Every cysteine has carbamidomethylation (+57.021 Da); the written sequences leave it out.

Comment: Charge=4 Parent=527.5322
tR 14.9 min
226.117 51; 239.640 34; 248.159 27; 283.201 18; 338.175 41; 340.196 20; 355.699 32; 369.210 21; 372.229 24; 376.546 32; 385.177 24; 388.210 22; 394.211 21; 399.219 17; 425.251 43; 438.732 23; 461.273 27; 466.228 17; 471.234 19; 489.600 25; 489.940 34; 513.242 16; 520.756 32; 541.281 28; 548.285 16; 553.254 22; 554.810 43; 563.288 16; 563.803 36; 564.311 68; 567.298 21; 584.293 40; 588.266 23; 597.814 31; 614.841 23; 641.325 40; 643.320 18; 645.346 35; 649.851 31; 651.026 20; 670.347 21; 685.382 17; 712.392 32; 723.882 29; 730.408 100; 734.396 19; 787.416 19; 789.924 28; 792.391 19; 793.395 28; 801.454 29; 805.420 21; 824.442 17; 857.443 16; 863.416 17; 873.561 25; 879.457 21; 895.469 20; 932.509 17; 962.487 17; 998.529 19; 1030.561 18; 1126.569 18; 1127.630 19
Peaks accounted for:
248.159	y2
730.408	y6
801.454	y7
563.803	y10^2
649.851	y12^2
685.382	y13^2
489.600	y14^3
641.325	b6
712.392	y6-H2O
554.810	y10-H2O^2
792.391	b8-NH3
863.416	b9-NH3
857.443	b17-NH3^2
369.210	ATPV internal
394.211	PQPA internal
425.251	APKQ internal
Peptide candidates:
  SAEKPQPAATPVEAPKQETK - 90%
Modifications: none
Calculated monoisotopic mass: 2106.0957 Da
Matched intensity: 30%
Backbone bonds with an ion: 7 of 19
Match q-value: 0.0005
Precursor neutral mass: 2106.100 Da
Order not shown by the fragments: S1-Q6, A9-T10, P11-E13, P15-E18, T19-K20

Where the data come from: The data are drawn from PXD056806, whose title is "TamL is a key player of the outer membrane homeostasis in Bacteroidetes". The sample is from Flavobacterium johnsoniae. Experimental condition: medium: CYE medium. enzyme=trypsin. Run on timsTOF Pro.